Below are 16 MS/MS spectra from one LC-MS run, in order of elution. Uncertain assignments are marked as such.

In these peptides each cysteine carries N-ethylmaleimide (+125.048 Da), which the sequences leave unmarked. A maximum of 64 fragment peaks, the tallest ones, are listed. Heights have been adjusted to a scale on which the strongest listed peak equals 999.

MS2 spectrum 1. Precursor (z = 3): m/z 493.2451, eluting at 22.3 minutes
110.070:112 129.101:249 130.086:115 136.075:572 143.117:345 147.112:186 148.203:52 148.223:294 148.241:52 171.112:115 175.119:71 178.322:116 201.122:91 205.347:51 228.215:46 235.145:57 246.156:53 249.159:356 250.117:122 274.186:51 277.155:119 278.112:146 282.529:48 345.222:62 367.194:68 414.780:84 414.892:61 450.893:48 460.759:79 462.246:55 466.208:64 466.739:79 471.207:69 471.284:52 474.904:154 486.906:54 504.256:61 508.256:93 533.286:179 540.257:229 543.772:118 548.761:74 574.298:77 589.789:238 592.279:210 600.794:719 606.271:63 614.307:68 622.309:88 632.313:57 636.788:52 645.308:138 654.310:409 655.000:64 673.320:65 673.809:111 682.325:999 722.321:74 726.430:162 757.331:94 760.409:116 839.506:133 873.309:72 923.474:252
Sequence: IYNYYKQHGYK picked at isotope +1
Conf.: strong
Other candidates: n/a
Chemical formula: C71H97N17O18 | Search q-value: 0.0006 | Measured neutral mass: 1476.713 Da (M+1 peak) | Stretches of unproven order: G9-Y10
What each peak is: {"imm H": 110.070, "y1-H2O": 129.101, "y1-NH3": 130.086, "imm Y": 136.075, "y1": 147.112, "a2": 249.159, "int YN-CO": 250.117, "b2": 277.155, "int YN": 278.112, "y3": 367.194, "parent-H2O^3": 486.906, "y4": 504.256, "y8^2": 543.772, "y9-NH3^2": 592.279, "y9^2": 600.794, "y5": 632.313, "y10-NH3^2": 673.809, "y10^2": 682.325, "y6": 760.409, "y7": 923.474}

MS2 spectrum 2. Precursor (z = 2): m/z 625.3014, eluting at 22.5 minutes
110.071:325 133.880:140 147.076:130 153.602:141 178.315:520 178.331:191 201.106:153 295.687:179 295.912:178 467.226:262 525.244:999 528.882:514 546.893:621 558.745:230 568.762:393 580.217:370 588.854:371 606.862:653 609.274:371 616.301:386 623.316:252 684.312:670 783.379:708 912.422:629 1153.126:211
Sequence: LSHEVGW(+15.99)SYR
Conf.: moderate
Other candidates: n/a
Measured neutral mass: 1248.588 Da
What each peak is: {"imm H": 110.071, "b4": 467.226, "y8^2": 525.244, "y9^2": 568.762, "y4-H2O": 609.274, "parent-H2O^2": 616.301, "b6": 623.316, "y5": 684.312, "y6": 783.379, "b8": 912.422}

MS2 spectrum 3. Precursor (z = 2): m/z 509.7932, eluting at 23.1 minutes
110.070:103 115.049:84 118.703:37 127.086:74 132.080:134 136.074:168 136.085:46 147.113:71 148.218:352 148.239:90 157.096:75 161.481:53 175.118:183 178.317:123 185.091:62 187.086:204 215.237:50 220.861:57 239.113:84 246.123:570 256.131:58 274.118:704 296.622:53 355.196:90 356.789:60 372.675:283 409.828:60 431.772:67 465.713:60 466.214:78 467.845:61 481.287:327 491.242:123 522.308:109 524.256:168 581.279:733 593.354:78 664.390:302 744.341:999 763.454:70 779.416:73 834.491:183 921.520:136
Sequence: PSAVAAPHLR
Conf.: very strong
Other candidates: n/a
Chemical formula: C45H75N15O12 | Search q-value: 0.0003 | Measured neutral mass: 1017.572 Da | Stretches of unproven order: P7-L9
What each peak is: {"imm H": 110.070, "a2": 157.096, "y1": 175.118, "b2": 185.091, "b3": 256.131, "b4": 355.196, "y4": 522.308, "y5": 593.354, "y6": 664.390, "y7": 763.454, "y8": 834.491, "y9": 921.520}

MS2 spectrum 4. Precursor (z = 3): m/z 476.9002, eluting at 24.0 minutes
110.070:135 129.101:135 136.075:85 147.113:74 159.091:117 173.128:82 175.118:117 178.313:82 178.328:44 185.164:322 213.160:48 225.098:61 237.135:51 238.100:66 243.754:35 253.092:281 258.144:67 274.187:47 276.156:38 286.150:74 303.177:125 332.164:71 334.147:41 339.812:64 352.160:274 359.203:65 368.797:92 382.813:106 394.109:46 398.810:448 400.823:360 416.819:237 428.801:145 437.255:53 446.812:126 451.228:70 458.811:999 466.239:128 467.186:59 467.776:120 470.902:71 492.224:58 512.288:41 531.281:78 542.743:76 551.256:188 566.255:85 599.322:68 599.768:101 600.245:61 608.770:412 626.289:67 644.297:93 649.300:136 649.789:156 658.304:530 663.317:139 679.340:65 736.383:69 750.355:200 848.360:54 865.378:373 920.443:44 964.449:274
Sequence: IVDHVDSNT(-18.01)YQR
Conf.: strong
Other candidates: n/a
Chemical formula: C61H93N19O21 | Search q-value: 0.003 | Protein match: 26S proteasome regulatory subunit RPN1 (FGENESH: predicted gene_10.198, A0A0K3CM27) | Measured neutral mass: 1427.679 Da | Stretches of unproven order: N8-T9
What each peak is: {"imm H": 110.070, "imm Y": 136.075, "y1": 175.118, "a2": 185.164, "b2": 213.160, "int DH-CO": 225.098, "int HV": 237.135, "int DH": 253.092, "y2-NH3": 286.150, "y2": 303.177, "y5^2": 332.164, "int VDH": 352.160, "int VDHV": 451.228, "y3": 466.239, "int DHVD": 467.186, "y9-NH3^2": 542.743, "y9^2": 551.256, "y10-H2O^2": 599.768, "y10^2": 608.770, "y11-H2O^2": 649.300, "y11-NH3^2": 649.789, "y11^2": 658.304, "y5": 663.317, "b6": 679.340, "y6": 750.355, "y7-NH3": 848.360, "y7": 865.378, "y8": 964.449}

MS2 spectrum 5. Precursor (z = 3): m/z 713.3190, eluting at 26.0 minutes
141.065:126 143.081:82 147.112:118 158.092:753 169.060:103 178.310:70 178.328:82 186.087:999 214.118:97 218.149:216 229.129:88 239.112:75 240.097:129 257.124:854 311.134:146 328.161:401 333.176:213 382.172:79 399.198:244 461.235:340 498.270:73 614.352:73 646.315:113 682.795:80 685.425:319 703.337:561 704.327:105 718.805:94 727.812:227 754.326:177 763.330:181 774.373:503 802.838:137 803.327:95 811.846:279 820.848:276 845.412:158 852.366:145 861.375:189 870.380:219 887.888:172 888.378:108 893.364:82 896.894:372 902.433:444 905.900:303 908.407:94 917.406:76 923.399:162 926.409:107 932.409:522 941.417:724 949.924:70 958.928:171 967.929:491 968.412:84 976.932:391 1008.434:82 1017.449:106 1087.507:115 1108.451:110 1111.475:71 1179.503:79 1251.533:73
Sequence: unknown
Measured neutral mass: 2136.935 Da

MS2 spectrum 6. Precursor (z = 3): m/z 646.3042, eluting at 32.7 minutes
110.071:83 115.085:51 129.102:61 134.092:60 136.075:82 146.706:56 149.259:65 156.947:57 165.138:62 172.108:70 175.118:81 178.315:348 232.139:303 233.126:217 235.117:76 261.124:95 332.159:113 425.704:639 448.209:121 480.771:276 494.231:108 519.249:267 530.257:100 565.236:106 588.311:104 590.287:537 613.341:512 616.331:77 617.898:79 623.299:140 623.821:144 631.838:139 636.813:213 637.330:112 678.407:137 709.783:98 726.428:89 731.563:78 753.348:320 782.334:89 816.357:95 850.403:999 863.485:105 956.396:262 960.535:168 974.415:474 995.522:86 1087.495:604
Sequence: SSATSAHSSSALPYAATN(+0.98)GR
Conf.: strong
Other candidates: n/a
Chemical formula: C79H125N25O32 | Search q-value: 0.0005 | Protein match: CDC24 calponin (FGENESH: predicted gene_13.107, A0A0K3CT66) | Measured neutral mass: 1935.891 Da | Stretches of unproven order: S1-A11, T17-N18
What each peak is: {"imm H": 110.071, "imm Y": 136.075, "y1": 175.118, "y2": 232.139, "int PY-CO": 233.126, "int PY": 261.124, "int PYA": 332.159, "y8^2": 425.704, "y4": 448.209, "y5": 519.249, "y6": 590.287, "y7": 753.348, "y8": 850.403, "b11-H2O": 956.396, "b11": 974.415, "b12": 1087.495}

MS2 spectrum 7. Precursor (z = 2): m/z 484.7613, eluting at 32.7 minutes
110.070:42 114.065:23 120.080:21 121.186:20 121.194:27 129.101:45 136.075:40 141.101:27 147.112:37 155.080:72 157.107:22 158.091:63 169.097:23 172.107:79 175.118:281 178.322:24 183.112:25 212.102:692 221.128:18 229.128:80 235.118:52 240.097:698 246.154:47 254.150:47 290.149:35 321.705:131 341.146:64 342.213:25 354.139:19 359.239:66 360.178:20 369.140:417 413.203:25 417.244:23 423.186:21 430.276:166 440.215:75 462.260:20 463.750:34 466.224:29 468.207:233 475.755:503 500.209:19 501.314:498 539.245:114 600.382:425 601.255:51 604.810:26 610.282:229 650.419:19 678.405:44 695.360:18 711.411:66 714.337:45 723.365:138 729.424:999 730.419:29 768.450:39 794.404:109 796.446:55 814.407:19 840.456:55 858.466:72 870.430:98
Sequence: QE(-18.01)EVAALAR
Conf.: moderate
Other candidates: n/a
Measured neutral mass: 967.508 Da
What each peak is: {"y1-H2O": 157.107, "y1-NH3": 158.091, "y1": 175.118, "a2": 212.102, "y2-NH3": 229.128, "b2": 240.097, "y2": 246.154, "a3": 341.146, "y3-NH3": 342.213, "y3": 359.239, "b3": 369.140, "y4": 430.276, "a4": 440.215, "b4": 468.207, "parent-H2O^2": 475.755, "y5": 501.314, "b5": 539.245, "y6": 600.382, "b6": 610.282, "y7-H2O": 711.411, "b7": 723.365, "y7": 729.424, "b8": 794.404, "y8": 840.456}

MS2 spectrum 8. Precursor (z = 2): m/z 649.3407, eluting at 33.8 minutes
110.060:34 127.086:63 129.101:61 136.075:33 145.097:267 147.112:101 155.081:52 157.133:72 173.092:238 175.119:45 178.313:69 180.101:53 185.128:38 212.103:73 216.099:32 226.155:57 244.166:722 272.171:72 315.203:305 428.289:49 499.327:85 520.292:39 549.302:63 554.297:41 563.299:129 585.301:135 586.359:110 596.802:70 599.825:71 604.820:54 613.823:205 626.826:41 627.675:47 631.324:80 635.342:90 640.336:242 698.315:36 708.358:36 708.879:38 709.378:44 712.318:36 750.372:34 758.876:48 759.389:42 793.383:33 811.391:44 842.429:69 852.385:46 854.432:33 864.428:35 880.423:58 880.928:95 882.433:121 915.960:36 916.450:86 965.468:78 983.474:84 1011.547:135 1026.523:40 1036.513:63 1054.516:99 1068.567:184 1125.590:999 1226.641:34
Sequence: ATGGEVGAS(-18.01)SALAPK
Conf.: weak
Other candidates: ATGGE(-18.01)VGASSALAPK - very weak
Measured neutral mass: 1296.667 Da
What each peak is under the best match: {"y1-H2O": 129.101, "a2": 145.097, "y1": 147.112, "b2-H2O": 155.081, "int AL-CO": 157.133, "b2": 173.092, "int AL": 185.128, "b3-H2O": 212.103, "int TGG": 216.099, "y2-H2O": 226.155, "y2": 244.166, "y3": 315.203, "y4": 428.289, "y5": 499.327, "y13-H2O^2": 554.297, "y13^2": 563.299, "y6": 586.359, "y14-H2O^2": 604.820, "y14^2": 613.823, "parent-H2O^2": 640.336, "b9": 712.318, "b11-H2O": 852.385, "b12-H2O": 965.468, "b12": 983.474, "y11": 1011.547, "a13": 1026.523, "b13-H2O": 1036.513, "b13": 1054.516, "y12": 1068.567, "y13": 1125.590, "y14": 1226.641}

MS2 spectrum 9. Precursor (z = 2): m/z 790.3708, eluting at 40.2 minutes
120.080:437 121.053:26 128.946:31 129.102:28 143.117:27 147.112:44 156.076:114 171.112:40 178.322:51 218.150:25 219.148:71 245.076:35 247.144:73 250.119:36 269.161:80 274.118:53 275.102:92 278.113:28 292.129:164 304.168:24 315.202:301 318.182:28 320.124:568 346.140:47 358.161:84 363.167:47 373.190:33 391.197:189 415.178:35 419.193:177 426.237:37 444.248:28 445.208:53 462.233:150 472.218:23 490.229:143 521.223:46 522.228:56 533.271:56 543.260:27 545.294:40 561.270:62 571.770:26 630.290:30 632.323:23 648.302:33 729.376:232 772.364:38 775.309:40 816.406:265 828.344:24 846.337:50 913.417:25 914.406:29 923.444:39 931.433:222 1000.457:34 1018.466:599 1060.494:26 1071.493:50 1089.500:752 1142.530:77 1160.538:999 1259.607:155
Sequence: DGFVAASDSPSTEPAK picked at isotope +1
Conf.: very strong
Other candidates: n/a
Chemical formula: C67H103N17O27 | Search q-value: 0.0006 | Protein match: BY PROTMAP: gi|647399240|emb|CDR43805.1| RHTO0S08e06018g1_1 [Rhodosporidium toruloides] (FGENESH: predicted gene_5.502, A0A0K3CIN7) | Measured neutral mass: 1578.727 Da (M+1 peak) | Stretches of unproven order: D1-F3
What each peak is: {"imm F": 120.080, "y1-H2O": 129.102, "int VA-CO": 143.117, "y1": 147.112, "int VA": 171.112, "y2": 218.150, "int FV-CO": 219.148, "int FV": 247.144, "a3": 292.129, "int GFV": 304.168, "y3": 315.202, "int FVA": 318.182, "b3": 320.124, "a4": 391.197, "int PSTE": 415.178, "b4": 419.193, "y4-H2O": 426.237, "y4": 444.248, "a5": 462.233, "b5-H2O": 472.218, "b5": 490.229, "a6": 533.271, "b6-H2O": 543.260, "y5": 545.294, "b6": 561.270, "y12-H2O^2": 571.770, "b7-H2O": 630.290, "y6": 632.323, "b7": 648.302, "y7": 729.376, "y8": 816.406, "y9-H2O": 913.417, "y9-NH3": 914.406, "y9": 931.433, "y10-H2O": 1000.457, "y10": 1018.466, "y11-H2O": 1071.493, "y11": 1089.500, "y12-H2O": 1142.530, "y12": 1160.538, "y13": 1259.607}

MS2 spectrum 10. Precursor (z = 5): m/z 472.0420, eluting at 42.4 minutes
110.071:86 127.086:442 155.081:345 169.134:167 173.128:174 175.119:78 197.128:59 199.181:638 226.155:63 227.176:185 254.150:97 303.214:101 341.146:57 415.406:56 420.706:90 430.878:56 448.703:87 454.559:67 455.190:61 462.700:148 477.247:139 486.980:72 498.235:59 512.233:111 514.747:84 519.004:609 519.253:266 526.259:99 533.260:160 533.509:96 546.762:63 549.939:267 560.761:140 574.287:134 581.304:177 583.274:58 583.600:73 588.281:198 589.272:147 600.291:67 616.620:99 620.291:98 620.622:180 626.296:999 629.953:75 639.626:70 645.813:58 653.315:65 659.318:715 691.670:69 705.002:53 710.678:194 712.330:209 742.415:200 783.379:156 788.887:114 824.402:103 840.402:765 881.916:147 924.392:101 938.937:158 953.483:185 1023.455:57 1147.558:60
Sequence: ILGPVNDAASRN(+0.98)GHIGAMYDRK
Conf.: strong
Other candidates: n/a
Chemical formula: C100H162N32O32S | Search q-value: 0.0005 | Measured neutral mass: 2355.174 Da | Stretches of unproven order: A9-N12, G13-H14, A17-M18, Y19-D20, R21-K22
What each peak is: {"imm H": 110.071, "int GP-CO": 127.086, "int GP": 155.081, "int PV-CO": 169.134, "int PV": 197.128, "a2": 199.181, "b2": 227.176, "int GPV": 254.150, "y2": 303.214, "y19^5": 415.406, "y7^2": 420.706, "y8^2": 477.247, "y14^3": 526.259, "y15^3": 549.939, "y10^2": 574.287, "y4": 581.304, "y16^3": 588.281, "y17^3": 626.296, "y18^3": 659.318, "y19^3": 691.670, "y20^3": 710.678, "y6": 783.379, "y14^2": 788.887, "y15^2": 824.402, "y7": 840.402, "y16^2": 881.916, "y17^2": 938.937, "y8": 953.483, "y10": 1147.558}

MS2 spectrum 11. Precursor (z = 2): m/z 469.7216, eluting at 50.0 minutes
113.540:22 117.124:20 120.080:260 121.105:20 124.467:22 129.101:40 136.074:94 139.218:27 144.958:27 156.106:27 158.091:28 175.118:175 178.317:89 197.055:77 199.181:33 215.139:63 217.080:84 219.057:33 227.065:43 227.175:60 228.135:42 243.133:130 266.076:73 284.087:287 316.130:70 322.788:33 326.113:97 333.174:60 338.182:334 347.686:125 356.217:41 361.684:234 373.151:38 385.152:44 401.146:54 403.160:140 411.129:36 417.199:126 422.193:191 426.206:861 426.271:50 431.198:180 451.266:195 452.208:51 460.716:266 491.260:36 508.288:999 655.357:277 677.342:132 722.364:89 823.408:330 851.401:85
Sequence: DE(-18.01)GFGLYR
Conf.: weak
Other candidates: D(-18.01)EGFGLYR - very weak
Measured neutral mass: 937.429 Da
What each peak is under the best match: {"imm F": 120.080, "imm Y": 136.074, "y1-NH3": 158.091, "y1": 175.118, "b2": 227.065, "b3-H2O": 266.076, "b3": 284.087, "int E(-18.01)GF": 316.130, "y2": 338.182, "int E(-18.01)GFG": 373.151, "y3": 451.266, "parent-H2O^2": 460.716, "y4-NH3": 491.260, "y4": 508.288, "y5": 655.357, "y7": 823.408}

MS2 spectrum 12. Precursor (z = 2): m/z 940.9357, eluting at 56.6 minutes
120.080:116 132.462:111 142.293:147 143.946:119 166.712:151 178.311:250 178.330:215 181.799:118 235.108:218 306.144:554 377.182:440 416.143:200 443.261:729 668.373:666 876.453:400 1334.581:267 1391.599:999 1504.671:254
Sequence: SFAALGDGDDYTPQPAQK
Conf.: strong
Other candidates: n/a
Chemical formula: C82H121N21O30 | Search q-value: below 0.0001 | Measured neutral mass: 1879.857 Da | Stretches of unproven order: S1-F2, D7-T12, P13-Q14, P15-K18
What each peak is: {"imm F": 120.080, "b2": 235.108, "b3": 306.144, "b4": 377.182, "y4": 443.261, "y6": 668.373, "y12": 1334.581, "y13": 1391.599}

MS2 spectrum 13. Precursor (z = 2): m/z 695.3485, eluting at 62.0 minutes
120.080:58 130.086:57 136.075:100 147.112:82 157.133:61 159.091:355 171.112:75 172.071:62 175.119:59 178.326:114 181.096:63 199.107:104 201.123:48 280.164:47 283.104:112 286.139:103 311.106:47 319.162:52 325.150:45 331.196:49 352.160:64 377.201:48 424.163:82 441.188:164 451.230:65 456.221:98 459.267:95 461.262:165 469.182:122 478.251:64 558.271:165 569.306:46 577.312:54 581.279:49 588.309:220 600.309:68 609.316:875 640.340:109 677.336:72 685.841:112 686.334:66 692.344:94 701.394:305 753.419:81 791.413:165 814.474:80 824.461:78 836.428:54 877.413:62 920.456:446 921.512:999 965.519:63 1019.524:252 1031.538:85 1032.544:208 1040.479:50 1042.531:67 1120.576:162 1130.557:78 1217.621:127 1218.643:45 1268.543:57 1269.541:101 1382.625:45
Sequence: QD(-18.01)GWPALAIHGDK
Conf.: strong
Other candidates: n/a
Chemical formula: C63H92N18O18 | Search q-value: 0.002 | Measured neutral mass: 1388.682 Da | Stretches of unproven order: Q1-G3, G11-D12
What each peak is: {"y1-NH3": 130.086, "y1": 147.112, "imm W": 159.091, "b3": 283.104, "y3": 319.162, "a4": 441.188, "y4": 456.221, "y9^2": 461.262, "b4": 469.182, "y5": 569.306, "y6": 640.340, "parent-H2O^2": 686.334, "y7": 753.419, "y8": 824.461, "y9": 921.512}
Probable second peptide in the scan: GNPTVEVDVTTEK, charge 2, m/z 694.85; its peaks: b2 172.071, y3 377.201, y4 478.251, y6 692.344, y7 791.413, y8 920.456, y9 1019.524, y10 1120.576, y11 1217.621

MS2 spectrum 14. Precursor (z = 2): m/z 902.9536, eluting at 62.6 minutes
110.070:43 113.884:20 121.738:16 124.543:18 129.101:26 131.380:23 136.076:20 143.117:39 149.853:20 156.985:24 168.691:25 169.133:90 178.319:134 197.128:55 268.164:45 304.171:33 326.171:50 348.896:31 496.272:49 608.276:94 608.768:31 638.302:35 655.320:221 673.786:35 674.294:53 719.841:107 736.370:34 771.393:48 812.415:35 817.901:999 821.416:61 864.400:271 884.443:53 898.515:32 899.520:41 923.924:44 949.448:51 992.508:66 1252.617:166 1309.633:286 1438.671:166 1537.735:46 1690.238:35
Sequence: GLPVEGPYKPEHYRY
Conf.: very strong
Other candidates: n/a
Chemical formula: C85H121N21O23 | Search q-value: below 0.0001 | Measured neutral mass: 1803.893 Da | Stretches of unproven order: G1-L2, P7-Y8, P10-E11, H12-R14
What each peak is: {"imm H": 110.070, "imm Y": 136.076, "a2": 143.117, "int PV-CO": 169.133, "int PV": 197.128, "b3": 268.164, "int PVE": 326.171, "b5": 496.272, "y4": 638.302, "y10^2": 655.320, "y11^2": 719.841, "b14^2": 812.415, "y13^2": 817.901, "y6": 864.400, "y7": 992.508, "y9": 1252.617, "y10": 1309.633, "y11": 1438.671, "y12": 1537.735}

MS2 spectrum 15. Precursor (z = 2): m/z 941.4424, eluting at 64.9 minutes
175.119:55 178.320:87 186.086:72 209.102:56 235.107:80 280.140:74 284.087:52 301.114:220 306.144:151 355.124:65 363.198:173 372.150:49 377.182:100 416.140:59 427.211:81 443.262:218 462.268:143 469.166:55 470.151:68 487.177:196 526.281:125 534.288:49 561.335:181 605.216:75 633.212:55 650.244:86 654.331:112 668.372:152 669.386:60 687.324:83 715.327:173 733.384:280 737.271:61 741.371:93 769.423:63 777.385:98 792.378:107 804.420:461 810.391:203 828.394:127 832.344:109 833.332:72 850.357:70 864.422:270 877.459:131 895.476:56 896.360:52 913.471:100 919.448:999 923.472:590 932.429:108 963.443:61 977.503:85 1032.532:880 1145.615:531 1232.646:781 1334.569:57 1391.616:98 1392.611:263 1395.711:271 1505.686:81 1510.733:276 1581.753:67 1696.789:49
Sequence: ANDADYSLIDAGDVVSTR
Conf.: very strong
Other candidates: n/a
Chemical formula: C78H124N22O32 | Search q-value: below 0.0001 | Measured neutral mass: 1880.870 Da | Stretches of unproven order: A1-N2, G12-D13, S16-T17
What each peak is: {"y1": 175.119, "b2": 186.086, "b3-NH3": 284.087, "b3": 301.114, "b4-NH3": 355.124, "y3": 363.198, "b4": 372.150, "int NDAD": 416.140, "y4": 462.268, "b5-H2O": 469.166, "b5-NH3": 470.151, "b5": 487.177, "y5": 561.335, "b6-NH3": 633.212, "b6": 650.244, "y7": 733.384, "b7": 737.271, "y8": 804.420, "b8-H2O": 832.344, "b8-NH3": 833.332, "b8": 850.357, "y9": 919.448, "b9": 963.443, "y10": 1032.532, "y11": 1145.615, "y12": 1232.646, "y13": 1395.711, "y14": 1510.733, "y16": 1696.789}

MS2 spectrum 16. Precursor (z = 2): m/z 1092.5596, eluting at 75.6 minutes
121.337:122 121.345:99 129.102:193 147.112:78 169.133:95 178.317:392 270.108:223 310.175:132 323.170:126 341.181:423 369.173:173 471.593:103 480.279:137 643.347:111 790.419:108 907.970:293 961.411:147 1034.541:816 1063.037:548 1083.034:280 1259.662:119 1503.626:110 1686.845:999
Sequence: DGPVKPSQDDQLLFYGLYK picked at isotope +1
Conf.: very strong
Other candidates: n/a
Chemical formula: C101H151N23O31 | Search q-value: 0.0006 | Measured neutral mass: 2183.105 Da (M+1 peak) | Stretches of unproven order: G2-P3, P6-D9, D10-L13, G16-L17
What each peak is: {"y1-H2O": 129.102, "y1": 147.112, "b3": 270.108, "y2": 310.175, "a4": 341.181, "b4": 369.173, "y4": 480.279, "y5": 643.347, "y6": 790.419, "y15^2": 907.970, "y18^2": 1034.541, "parent-H2O^2": 1083.034, "y10": 1259.662, "y14": 1686.845}

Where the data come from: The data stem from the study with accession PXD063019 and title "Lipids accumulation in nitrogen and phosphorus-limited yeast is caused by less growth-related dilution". Species listed for the study: Yarrowia lipolytica and Rhodotorula toruloides. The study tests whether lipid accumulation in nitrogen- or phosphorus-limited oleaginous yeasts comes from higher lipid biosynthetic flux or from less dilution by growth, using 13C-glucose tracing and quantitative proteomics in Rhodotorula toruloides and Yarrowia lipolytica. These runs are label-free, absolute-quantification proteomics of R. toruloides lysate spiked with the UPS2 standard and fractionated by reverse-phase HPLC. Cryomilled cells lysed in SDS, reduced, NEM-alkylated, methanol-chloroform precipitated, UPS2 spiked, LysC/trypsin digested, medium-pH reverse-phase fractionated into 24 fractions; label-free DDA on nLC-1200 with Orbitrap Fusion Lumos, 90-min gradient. enzyme=trypsin. Fragmentation | HCD.